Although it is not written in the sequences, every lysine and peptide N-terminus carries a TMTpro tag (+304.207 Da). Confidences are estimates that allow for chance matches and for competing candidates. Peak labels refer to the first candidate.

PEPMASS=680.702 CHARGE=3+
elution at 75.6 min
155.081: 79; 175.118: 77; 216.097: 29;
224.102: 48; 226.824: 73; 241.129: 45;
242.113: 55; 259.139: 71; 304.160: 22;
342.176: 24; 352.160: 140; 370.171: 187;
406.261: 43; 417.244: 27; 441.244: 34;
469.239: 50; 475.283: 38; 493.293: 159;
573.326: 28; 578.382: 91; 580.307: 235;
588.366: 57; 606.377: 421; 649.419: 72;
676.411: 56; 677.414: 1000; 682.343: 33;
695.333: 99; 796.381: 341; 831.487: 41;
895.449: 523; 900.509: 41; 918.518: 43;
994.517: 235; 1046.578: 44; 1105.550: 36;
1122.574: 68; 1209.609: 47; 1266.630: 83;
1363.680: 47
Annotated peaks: y_1 175.118, y_2 304.160, y_3 417.244, y_4 580.307, y_5 695.333, y_6 796.381, y_7 895.449, y_8 994.517, y_9 1122.574, y_10 1209.609, y_11 1266.630, y_12 1363.680, y_12(2+) 682.343, b_1 406.261, b_2 493.293, b_3 606.377, b_4 677.414, b_6 831.487, b_7 918.518, b_8 1046.578, y_9-17 1105.550, b_2-18 475.283, b_3-18 588.366, b_7-18 900.509, a_3 578.382, a_4 649.419, internal-PG 155.081, internal-SQ 216.097, internal-PGS-18 224.102, internal-PGS 242.113, internal-PGSQ 370.171, internal-PGSQV 469.239
Proposed peptides:
#1 TSLAPGSQVVTDYLER [0.99]
Chemical formula: C83[13C]7H147N21[15N]2O30 | Theoretical neutral mass: 2039.0860 Da | Explained intensity: 90% | Bonds covered: 15 of 15 | From protein: Aconitate hydratase (acnA, Q6MIH9) | Precursor neutral mass: 2039.084 Da

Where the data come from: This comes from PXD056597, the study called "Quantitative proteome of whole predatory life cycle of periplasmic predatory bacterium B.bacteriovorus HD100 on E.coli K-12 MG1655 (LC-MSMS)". This one is from Bdellovibrio bacteriovorus HD100. Recorded for this sample: strain: HD100 and K-12 MG1655; material: cell pellet; genotype: wild type; medium: Ca/HEPES buffer. The digestion used trypsin. For these measurements the instrument was Orbitrap Fusion Lumos.